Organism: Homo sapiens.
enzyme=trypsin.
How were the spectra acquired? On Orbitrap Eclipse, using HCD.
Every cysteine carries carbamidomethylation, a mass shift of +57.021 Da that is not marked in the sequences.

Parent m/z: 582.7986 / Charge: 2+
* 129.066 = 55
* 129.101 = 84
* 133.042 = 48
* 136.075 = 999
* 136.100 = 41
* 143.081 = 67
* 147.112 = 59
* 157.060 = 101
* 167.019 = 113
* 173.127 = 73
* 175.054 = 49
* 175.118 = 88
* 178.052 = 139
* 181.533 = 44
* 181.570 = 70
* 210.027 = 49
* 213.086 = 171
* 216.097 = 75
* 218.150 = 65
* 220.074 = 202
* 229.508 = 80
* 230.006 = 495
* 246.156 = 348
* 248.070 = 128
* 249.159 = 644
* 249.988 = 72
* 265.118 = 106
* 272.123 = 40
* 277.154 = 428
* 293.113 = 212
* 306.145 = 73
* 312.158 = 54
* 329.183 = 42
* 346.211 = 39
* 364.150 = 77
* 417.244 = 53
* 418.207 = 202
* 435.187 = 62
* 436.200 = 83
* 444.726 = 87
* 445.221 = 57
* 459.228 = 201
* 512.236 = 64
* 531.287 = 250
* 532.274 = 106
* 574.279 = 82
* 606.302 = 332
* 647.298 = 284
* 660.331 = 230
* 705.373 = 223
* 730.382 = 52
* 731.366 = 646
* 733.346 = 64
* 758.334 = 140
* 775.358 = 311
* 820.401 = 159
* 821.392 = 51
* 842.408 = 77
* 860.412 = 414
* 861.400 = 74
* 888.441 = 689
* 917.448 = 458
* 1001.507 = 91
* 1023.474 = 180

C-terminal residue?
Lysine, K.

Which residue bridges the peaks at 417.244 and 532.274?
Gap: 115.030 | Match: aspartate (D) | Residue mass: 115.027

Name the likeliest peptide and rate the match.
1. YLLQDDAQAK	confident

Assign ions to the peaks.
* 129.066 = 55 none
* 129.101 = 84 y1-H2O
* 133.042 = 48 none
* 136.075 = 999 Y immonium
* 136.100 = 41 none
* 143.081 = 67 none
* 147.112 = 59 y1
* 157.060 = 101 none
* 167.019 = 113 none
* 173.127 = 73 none
* 175.054 = 49 none
* 175.118 = 88 none
* 178.052 = 139 none
* 181.533 = 44 none
* 181.570 = 70 none
* 210.027 = 49 none
* 213.086 = 171 none
* 216.097 = 75 none
* 218.150 = 65 y2
* 220.074 = 202 none
* 229.508 = 80 none
* 230.006 = 495 none
* 246.156 = 348 none
* 248.070 = 128 none
* 249.159 = 644 a2
* 249.988 = 72 none
* 265.118 = 106 none
* 272.123 = 40 none
* 277.154 = 428 b2
* 293.113 = 212 none
* 306.145 = 73 none
* 312.158 = 54 none
* 329.183 = 42 y3-NH3
* 346.211 = 39 y3
* 364.150 = 77 none
* 417.244 = 53 y4
* 418.207 = 202 none
* 435.187 = 62 none
* 436.200 = 83 none
* 444.726 = 87 y8^2
* 445.221 = 57 none
* 459.228 = 201 none
* 512.236 = 64 none
* 531.287 = 250 none
* 532.274 = 106 y5
* 574.279 = 82 precursor-NH3^2
* 606.302 = 332 none
* 647.298 = 284 y6
* 660.331 = 230 none
* 705.373 = 223 none
* 730.382 = 52 none
* 731.366 = 646 none
* 733.346 = 64 none
* 758.334 = 140 y7-NH3
* 775.358 = 311 y7
* 820.401 = 159 none
* 821.392 = 51 none
* 842.408 = 77 none
* 860.412 = 414 none
* 861.400 = 74 none
* 888.441 = 689 y8
* 917.448 = 458 none
* 1001.507 = 91 y9
* 1023.474 = 180 none
Probable co-eluting peptide: AAYEAELGDAR (2+), giving b2 143.08, y1 175.12, y2 246.16, b3 306.15, y4 418.21, b4 435.19, y5 531.29, y6 660.33, y7 731.37, y8 860.41, y9 1023.47